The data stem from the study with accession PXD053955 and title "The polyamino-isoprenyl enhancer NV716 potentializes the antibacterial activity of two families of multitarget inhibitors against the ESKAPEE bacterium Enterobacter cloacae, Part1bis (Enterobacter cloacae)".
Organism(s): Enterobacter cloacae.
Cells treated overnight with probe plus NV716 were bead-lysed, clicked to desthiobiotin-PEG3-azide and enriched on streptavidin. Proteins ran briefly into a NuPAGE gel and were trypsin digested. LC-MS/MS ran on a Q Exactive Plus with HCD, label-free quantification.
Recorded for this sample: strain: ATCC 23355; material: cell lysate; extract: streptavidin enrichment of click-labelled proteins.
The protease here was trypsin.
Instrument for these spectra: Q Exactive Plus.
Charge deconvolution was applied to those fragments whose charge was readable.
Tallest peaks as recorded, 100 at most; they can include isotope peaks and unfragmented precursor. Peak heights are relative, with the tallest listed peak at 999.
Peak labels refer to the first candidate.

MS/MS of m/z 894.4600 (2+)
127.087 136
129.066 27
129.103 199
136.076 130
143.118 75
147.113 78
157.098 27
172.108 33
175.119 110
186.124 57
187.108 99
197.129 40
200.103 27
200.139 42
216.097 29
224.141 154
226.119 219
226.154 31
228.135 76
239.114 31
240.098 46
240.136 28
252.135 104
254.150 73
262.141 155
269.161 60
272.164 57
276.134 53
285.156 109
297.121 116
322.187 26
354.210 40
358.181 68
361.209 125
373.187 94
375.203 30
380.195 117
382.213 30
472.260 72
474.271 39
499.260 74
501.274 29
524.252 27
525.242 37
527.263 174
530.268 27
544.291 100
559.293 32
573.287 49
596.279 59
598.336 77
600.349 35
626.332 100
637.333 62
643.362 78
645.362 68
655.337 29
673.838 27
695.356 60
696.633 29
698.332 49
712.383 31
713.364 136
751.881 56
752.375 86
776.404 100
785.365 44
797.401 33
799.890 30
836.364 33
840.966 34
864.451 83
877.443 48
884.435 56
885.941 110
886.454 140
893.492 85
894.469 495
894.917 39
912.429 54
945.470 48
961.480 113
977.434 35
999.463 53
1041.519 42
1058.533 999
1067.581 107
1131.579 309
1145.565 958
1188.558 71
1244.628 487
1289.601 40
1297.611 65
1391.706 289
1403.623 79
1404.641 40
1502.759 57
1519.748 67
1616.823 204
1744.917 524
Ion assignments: 1058.533 y10; 1145.565 y11; 894.469 parent^2; 1244.628 y12; 1391.706 y13; 226.119 internal-PQ; 1616.823 y15; 129.103 y1-H2O; 527.263 b4-NH3; 262.141 y2; 886.454 y8-H2O; 713.364 b6-NH3; 361.209 y3; 380.195 b3-NH3; 961.480 y9; 885.941 parent-NH3^2; 285.156 internal-GNI; 252.135 b2-NH3; 776.404 y7; 626.332 b5-NH3; 544.291 b4; 187.108 internal-VS; 373.187 internal-PQF; 752.375 y14-NH3^2 isotope; 643.362 b5; 147.113 y1; 228.135 internal-NI; 472.260 internal-PQFV; 645.362 y6; 1519.748 y14; 1297.611 b12-NH3; 269.161 b2; 751.881 y14-NH3^2; 276.134 internal-QF; 573.287 y11^2; 1041.519 y10-NH3; 200.139 internal-NI-CO; 559.293 internal-PQFVS; 712.383 b6-H2O; 375.203 internal-QFV
ID: K[+43.0058]PQFVSPGQMGNIVDK - very likely, 90%
Modifications: carbamylation on K1 | Elemental formula: C78H126N22O24S | Precursor error: +1.0 ppm | Share of listed intensity explained: 63% | From protein: 2-dehydro-3-deoxyphosphooctonate aldolase (kdsA, A0AA42R2A8) | Position in protein: 139-154 | Species: Enterobacter cloacae | Measured neutral mass: 1786.905 Da